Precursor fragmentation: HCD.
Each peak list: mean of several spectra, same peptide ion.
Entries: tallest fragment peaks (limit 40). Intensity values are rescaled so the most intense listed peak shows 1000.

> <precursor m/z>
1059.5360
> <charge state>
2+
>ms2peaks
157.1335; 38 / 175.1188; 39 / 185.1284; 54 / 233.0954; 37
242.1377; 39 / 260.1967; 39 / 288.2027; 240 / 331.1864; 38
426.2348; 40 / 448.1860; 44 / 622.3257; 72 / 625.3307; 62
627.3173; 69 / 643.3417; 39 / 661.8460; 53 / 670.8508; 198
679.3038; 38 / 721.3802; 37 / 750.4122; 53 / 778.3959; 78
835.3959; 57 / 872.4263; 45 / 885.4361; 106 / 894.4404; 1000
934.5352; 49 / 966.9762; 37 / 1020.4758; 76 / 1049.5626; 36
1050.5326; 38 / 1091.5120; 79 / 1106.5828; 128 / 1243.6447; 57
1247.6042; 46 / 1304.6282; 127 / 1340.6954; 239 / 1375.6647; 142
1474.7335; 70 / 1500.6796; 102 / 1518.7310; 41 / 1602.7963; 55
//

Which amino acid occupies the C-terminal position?
That is arginine (R).

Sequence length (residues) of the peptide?
Residue count: 19.

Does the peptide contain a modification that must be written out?
Yes. What should be reported: oxidation on V1 and oxidation on K3.

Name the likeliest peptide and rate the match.
- V(+15.99)AK(+15.99)TMNTPHGDAITVFDLR [firm]

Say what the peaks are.
175.1188 y1, 288.2027 y2, 750.4122 y6, 934.5352 y8, 1049.5626 y9, 1106.5828 y10, 1243.6447 y11, 622.3257 y11²⁺, 1340.6954 y12, 670.8508 y12²⁺, 721.3802 y13²⁺, 894.4404 y16²⁺, 661.8460 y12-H2O²⁺, 835.3959 y15-NH3²⁺, 885.4361 y16-H2O²⁺, 1050.5326 prec-H2O²⁺, 157.1335 int(AI-CO), 185.1284 int(AI), 233.0954 int(TM), 448.1860 int(TMNT)

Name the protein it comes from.
S-ribosylhomocysteine lyase (luxS, P45578), residues 21 to 39.